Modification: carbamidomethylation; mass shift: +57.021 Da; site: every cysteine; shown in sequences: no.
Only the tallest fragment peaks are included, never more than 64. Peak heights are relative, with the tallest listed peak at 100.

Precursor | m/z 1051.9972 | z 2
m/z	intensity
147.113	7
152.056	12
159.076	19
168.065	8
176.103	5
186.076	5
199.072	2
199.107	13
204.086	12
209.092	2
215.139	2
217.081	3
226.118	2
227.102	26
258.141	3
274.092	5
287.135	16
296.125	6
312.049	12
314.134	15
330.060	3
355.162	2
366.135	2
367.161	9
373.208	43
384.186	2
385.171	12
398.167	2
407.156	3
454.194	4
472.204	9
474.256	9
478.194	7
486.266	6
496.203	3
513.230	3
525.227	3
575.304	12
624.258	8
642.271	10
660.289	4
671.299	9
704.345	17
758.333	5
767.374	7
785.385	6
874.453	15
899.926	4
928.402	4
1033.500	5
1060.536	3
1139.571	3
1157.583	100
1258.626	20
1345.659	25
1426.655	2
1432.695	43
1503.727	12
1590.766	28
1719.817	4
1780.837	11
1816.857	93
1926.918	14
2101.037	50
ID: SAQPESASSTPWGLETTPEK
Match probability: 99%
Elemental formula: C90H139N23O35
Error: -0.3 ppm
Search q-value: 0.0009
Protein match: ADP-ribosylation factor GTPase-activating protein 3 (Arfgap3, Q9D8S3)
Location: 167-186
Protein's organism: Mus musculus
Neutral mass: 2101.980 Da
Peaks accounted for:
147.11,y1
159.08,b2
199.07,int ES-H2O
199.11,int TP
209.09,int PE-H2O
217.08,int ES
226.12,int QP
227.10,int PE
258.14,y2-H2O
287.14,b3
296.13,int PES-H2O
314.13,int PES
355.16,int QPE
367.16,b4-NH3
373.21,y3
384.19,b4
385.17,int PESA
472.20,int PESAS
474.26,y4
496.20,b5-NH3
513.23,b5
575.30,y5
671.30,b7
704.35,y6
758.33,b8
874.45,y8
899.93,y17-H2O(2+)
928.40,b10-H2O
1060.54,y9
1139.57,y10-H2O
1157.58,y10
1258.63,y11
1345.66,y12
1432.70,y13
1503.73,y14
1590.77,y15
1719.82,y16
1816.86,y17
1926.92,y18-H2O

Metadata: Source species: Mus musculus. Cleaved with trypsin. Spectrometer: timsTOF. Multiply charged fragments may be listed at their singly charged m/z, since the data were charge-deconvoluted.